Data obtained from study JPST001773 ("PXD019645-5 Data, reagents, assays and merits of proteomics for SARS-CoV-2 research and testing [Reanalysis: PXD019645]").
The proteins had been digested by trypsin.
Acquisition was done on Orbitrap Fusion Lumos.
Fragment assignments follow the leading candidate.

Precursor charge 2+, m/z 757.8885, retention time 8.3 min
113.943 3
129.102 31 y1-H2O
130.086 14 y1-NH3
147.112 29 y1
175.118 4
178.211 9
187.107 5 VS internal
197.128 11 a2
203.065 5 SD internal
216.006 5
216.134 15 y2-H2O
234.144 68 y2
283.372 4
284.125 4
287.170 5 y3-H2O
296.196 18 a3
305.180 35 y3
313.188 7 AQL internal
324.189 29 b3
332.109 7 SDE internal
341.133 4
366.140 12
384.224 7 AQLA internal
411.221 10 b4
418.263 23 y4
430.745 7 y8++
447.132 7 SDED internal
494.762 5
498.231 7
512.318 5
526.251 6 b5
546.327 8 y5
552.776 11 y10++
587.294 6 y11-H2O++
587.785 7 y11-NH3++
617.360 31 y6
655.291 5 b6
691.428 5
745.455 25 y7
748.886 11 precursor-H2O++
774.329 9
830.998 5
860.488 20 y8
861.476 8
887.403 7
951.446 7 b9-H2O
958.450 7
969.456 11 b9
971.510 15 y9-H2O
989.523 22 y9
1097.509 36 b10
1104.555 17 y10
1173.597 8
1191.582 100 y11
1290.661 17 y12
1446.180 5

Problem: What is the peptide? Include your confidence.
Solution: [-17.0265]-QLVSDEDKAQLASK (confidence 0.99)